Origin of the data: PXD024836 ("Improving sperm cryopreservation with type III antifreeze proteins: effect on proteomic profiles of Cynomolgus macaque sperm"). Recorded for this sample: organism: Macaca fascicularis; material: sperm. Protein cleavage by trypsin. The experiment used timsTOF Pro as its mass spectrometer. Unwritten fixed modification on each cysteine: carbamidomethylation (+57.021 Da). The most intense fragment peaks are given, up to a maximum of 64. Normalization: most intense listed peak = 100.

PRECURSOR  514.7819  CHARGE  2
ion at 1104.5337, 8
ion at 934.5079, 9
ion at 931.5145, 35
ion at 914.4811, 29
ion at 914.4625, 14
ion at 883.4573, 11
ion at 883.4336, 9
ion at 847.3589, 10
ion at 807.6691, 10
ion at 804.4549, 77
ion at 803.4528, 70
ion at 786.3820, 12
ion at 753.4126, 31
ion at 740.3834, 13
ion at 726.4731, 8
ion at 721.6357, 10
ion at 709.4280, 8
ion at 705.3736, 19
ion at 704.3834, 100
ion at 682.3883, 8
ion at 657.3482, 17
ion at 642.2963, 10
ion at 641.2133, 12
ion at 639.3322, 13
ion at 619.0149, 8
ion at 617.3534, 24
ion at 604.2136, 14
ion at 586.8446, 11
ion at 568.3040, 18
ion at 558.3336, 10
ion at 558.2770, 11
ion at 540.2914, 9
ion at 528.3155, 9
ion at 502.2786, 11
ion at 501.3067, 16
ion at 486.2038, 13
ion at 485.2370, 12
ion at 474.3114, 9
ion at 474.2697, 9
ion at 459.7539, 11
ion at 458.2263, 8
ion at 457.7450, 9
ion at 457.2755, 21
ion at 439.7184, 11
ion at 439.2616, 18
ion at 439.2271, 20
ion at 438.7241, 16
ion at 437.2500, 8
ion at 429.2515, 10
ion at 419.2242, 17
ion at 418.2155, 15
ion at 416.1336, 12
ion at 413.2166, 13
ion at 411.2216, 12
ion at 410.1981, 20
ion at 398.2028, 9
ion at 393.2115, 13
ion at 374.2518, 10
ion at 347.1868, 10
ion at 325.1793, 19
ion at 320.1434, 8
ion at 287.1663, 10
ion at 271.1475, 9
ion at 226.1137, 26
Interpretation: PQVSAKAAEK (0.99)
Elemental formula: C44H77N13O15; Calculated monoisotopic mass: 1027.5662 Da; Precursor mass error: -16.5 ppm; Observed mass: 1027.549 Da; Peptide ends: one end was not made by the enzyme
Identified fragments:
b2	226.11
internal SAK	287.17
b3	325.18
y3	347.19
y9-NH3^2+	457.75
y5-H2O	528.32
y6	617.35
b7	682.39
y7	704.38
b8	753.41
y8	803.45
y9-NH3	914.48
y9	931.51